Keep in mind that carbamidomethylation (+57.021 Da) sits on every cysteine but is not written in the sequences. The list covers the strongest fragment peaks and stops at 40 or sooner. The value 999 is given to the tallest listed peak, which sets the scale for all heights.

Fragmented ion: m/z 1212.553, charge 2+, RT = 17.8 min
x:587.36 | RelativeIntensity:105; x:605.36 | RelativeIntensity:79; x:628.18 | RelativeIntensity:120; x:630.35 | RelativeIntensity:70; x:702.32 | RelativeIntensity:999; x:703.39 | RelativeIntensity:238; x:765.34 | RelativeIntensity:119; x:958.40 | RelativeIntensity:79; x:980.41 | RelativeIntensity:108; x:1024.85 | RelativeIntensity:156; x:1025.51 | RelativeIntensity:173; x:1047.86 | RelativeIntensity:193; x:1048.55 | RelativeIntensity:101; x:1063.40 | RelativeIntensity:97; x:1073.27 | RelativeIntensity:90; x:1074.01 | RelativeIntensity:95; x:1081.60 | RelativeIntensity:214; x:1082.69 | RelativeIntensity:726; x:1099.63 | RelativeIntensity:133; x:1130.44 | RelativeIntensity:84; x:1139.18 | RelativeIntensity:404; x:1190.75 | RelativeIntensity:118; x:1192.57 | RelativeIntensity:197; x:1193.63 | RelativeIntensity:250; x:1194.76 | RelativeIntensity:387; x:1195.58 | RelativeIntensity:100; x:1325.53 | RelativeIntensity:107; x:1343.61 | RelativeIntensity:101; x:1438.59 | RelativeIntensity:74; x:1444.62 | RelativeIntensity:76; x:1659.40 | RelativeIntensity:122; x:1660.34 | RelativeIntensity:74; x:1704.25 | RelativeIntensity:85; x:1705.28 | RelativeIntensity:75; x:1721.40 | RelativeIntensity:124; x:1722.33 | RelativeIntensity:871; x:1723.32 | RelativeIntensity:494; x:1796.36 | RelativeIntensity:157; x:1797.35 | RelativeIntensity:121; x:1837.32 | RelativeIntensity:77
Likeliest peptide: TVETRDGQVIN[+0.9840]ETSQHHDDLE
Confidence: fairly high
PTMs: deamidation on N11; Elemental formula: C98H154N30O42; Matched intensity: 51%; Bonds covered: 11 of 20; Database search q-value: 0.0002; Protein: Vimentin (Vim, P31000); Location: 446-466; Taxon: Rattus norvegicus; Precursor neutral mass: 2423.091 Da; Residues the ladder does not order: T1-E3, T4-R5, G7-V9, N11-E12, S14-Q15, H17-D19
Annotated peaks:
628.18 y5
765.34 y6
980.41 y8
1325.53 y11
1438.59 y12
1047.86 y18 2+
587.36 b5
702.32 b6
1099.63 b10
1343.61 b12
1444.62 b13
1082.69 b19 2+
1139.18 b20 2+
1063.40 y9-H2O
1192.57 y10-H2O
958.40 a9
1081.60 y9 or b10-H2O
703.39 b6 isotope

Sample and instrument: Sample: Rattus norvegicus. Conditions of this sample: strain: Brown Norway; material: retina. Proteolytic enzyme: trypsin. Acquisition was done on LTQ Orbitrap Velos. Fragment tolerance: 0.5 m/z.